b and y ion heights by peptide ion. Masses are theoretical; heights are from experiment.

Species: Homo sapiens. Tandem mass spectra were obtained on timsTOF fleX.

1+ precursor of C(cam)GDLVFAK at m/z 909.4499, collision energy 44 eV
333.086 = 0.28 = b3
365.218 = 1.00 = y3
446.170 = 0.49 = b4
464.287 = 0.66 = y4
545.239 = 0.69 = b5
577.371 = 0.57 = y5
692.307 = 0.25 = b6
763.344 = 0.29 = b7

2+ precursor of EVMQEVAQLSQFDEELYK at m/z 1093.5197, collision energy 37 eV
310.176 = 0.71 = y2
423.260 = 0.58 = y3
488.217 = 0.85 = b4
552.303 = 0.45 = y4
617.260 = 0.53 = b5
681.345 = 0.38 = y5
716.328 = 0.34 = b6
787.365 = 0.60 = b7
796.372 = 0.52 = y6
915.424 = 0.71 = b8
1028.508 = 1.00 = b9
1071.499 = 0.42 = y8
1115.540 = 0.59 = b10
1158.531 = 0.45 = y9
1243.599 = 0.58 = b11
1271.615 = 0.72 = y10
1390.667 = 0.44 = b12
1470.711 = 0.68 = y12

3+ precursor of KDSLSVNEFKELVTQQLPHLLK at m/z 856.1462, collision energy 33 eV
373.281 = 0.57 = y3
510.340 = 0.48 = y4
607.393 = 0.85 = y5
630.346 = 0.59 = b6
639.322 = 0.60 = b11^2
720.477 = 0.07 = y6
745.398 = 0.54 = b13^2
859.952 = 1.00 = b15^2
1018.581 = 0.25 = y17^2
1077.641 = 0.29 = y9
1097.579 = 0.46 = b19^2
1154.121 = 0.71 = b20^2
1210.663 = 0.52 = b21^2
1277.637 = 0.36 = b11

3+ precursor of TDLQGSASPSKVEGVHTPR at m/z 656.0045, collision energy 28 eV
330.166 = 0.83 = b3
333.688 = 0.40 = y6^2
373.219 = 0.67 = y3
515.246 = 0.83 = b5
602.278 = 0.35 = b6
603.833 = 0.28 = y11^2
647.349 = 1.00 = y12^2
666.368 = 0.36 = y6
682.868 = 0.49 = y13^2
726.384 = 0.68 = y14^2
754.894 = 0.48 = y15^2
760.347 = 0.60 = b8
795.411 = 0.38 = y7
818.924 = 0.76 = y16^2
894.479 = 0.41 = y8
1206.659 = 0.52 = y11

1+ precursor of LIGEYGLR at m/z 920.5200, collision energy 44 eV
508.288 = 0.11 = y4
576.303 = 0.75 = b5
633.324 = 1.00 = b6
637.330 = 0.41 = y5
746.408 = 0.16 = b7
807.436 = 0.54 = y7

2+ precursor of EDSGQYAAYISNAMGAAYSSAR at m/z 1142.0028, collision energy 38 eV
333.188 = 1.00 = y3
517.189 = 0.96 = b5
654.321 = 0.27 = y6
725.358 = 0.97 = y7
751.289 = 0.63 = b7
822.326 = 0.34 = b8
913.420 = 0.59 = y9
985.390 = 0.73 = b9
1098.474 = 0.47 = b10
1098.500 = 0.93 = y11
1185.506 = 0.84 = b11
1185.532 = 0.36 = y12

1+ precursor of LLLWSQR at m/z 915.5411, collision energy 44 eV
303.178 = 0.95 = y2
340.259 = 1.00 = b3
526.339 = 0.45 = b4
576.289 = 0.55 = y4
741.429 = 0.66 = b6

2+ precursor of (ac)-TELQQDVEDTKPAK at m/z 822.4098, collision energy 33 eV
315.203 = 0.69 = y3
386.192 = 1.00 = b3
443.298 = 0.59 = y4
514.251 = 0.61 = b4
544.345 = 0.31 = y5
642.309 = 0.47 = b5
659.372 = 0.67 = y6
788.415 = 0.21 = y7
856.405 = 0.56 = b7
887.483 = 0.38 = y8
985.447 = 0.47 = b8
1002.510 = 0.34 = y9
1130.569 = 0.28 = y10
1201.522 = 0.56 = b10
1258.627 = 0.62 = y11